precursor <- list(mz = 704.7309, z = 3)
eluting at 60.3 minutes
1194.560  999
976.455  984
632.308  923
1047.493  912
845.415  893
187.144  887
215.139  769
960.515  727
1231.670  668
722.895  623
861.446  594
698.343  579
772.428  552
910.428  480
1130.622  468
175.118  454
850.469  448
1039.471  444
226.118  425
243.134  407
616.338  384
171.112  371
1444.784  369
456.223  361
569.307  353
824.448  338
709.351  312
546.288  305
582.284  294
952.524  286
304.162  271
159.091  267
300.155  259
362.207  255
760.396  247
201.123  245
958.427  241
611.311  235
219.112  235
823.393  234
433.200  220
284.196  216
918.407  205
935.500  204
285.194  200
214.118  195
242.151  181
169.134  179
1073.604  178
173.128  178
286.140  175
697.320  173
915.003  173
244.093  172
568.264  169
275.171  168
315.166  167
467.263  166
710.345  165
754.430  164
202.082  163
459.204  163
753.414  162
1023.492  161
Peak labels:
  275.171 y3 +GAK
  632.308 y6 +PME
  760.396 y7 +K
  861.446 y8 +T
  960.515 y9 +V
  1073.604 y10 +I
  1130.622 y11 +G
  1231.670 y12 +T
  616.338 y12 2+
  1444.784 y15 +GGV
  722.895 y15 2+
  915.003 y19 2+
  171.112 b2 +GL
  284.196 b3 +L
  201.123 y2-NH3
  214.118 int GGV
  286.140 int LDG
  315.166 int GGVT
Putative peptide: GLLDGVLGGVTGIVTKPMEGAK (very high)
Share of listed intensity explained: 29% | Bonds covered: 11 of 21 | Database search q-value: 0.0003

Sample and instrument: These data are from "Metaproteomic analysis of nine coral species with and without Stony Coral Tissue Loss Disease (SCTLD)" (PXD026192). Cleavage enzyme: trypsin. MS used: Orbitrap Fusion Lumos.